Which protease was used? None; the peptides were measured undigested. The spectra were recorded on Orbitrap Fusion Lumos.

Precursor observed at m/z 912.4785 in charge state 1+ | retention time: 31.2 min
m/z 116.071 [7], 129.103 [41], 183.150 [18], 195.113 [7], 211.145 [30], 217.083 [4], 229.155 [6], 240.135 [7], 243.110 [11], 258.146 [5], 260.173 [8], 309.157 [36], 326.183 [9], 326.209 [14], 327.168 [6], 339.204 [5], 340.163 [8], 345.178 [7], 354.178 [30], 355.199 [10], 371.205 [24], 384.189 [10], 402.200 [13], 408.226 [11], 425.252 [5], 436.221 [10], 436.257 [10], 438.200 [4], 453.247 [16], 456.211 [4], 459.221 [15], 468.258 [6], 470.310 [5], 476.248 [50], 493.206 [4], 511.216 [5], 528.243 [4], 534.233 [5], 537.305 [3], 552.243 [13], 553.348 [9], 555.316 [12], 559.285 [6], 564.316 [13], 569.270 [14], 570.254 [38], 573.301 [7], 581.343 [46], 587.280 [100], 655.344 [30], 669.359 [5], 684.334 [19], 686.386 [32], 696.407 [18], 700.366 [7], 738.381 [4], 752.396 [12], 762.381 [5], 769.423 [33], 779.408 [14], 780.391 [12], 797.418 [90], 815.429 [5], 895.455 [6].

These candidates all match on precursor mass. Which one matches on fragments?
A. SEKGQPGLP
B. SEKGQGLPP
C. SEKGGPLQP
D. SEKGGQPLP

It is D, SEKGGQPLP. Ion types: b and y; matched: 8 for A, 9 for B, 8 for C and 11 for D.

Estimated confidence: 99%
Peak assignments:
ion	m/z
y1	116.071
y2-H2O	211.145
b2	217.083
y2	229.155
internal GGQ	243.110
y3	326.209
internal QPL	339.204
internal GGQP	340.163
b3	345.178
internal KGGQ	371.205
b4-H2O	384.189
b4	402.200
y4-H2O	436.257
b5	459.221
a6	559.285
b6-H2O	569.270
b6-NH3	570.254
b6	587.280
b7	684.334
y7	696.407
a8	769.423
b8-H2O	779.408
b8-NH3	780.391
b8	797.418
prec-NH3	895.455